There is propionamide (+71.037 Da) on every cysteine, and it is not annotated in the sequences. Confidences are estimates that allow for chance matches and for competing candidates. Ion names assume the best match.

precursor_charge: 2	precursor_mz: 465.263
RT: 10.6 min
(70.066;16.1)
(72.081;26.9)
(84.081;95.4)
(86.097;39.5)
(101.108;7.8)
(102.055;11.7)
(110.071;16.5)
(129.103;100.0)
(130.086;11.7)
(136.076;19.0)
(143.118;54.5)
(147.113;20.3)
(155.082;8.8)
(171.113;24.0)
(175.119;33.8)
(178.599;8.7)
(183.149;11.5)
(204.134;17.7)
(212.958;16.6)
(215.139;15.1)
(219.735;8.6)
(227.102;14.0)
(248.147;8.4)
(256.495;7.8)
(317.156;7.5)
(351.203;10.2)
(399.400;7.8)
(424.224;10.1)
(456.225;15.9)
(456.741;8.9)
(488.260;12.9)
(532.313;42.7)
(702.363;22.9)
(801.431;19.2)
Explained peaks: 147.113 y1 | 204.134 y2 | 351.203 y3 | 488.260 y4 | 702.363 y6 | 801.431 y7 | 129.103 y1-H2O | 130.086 y1-NH3 | 101.108 a1 | 72.081 imm(V) | 84.081 imm(K-NH3) | 110.071 imm(H)
Candidates:
#1 KVVDHFGK (prob. 99%)
Formula: C43H68N12O11 | Share of listed intensity explained: 48% | Bonds covered: 6 of 7 | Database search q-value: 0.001 | Protein: 15-hydroxyprostaglandin dehydrogenase [NAD(+)] (HPGD, Q3T0C2) | Neutral mass: 928.511 Da | Order not fixed by the main ion series: V3-D4

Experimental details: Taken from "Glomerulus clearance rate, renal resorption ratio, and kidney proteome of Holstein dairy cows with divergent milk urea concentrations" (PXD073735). Origin (species): Bos taurus. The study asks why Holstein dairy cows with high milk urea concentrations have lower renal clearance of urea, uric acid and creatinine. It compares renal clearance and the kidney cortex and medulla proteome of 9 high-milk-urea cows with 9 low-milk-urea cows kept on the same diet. Sample conditions: strain: German Holstein; material: kidney cortex and medulla; medium: total mixed ration, 15% crude protein. Peptides were generated by digestion with trypsin. Measurements were performed with Q Exactive HF as the instrument.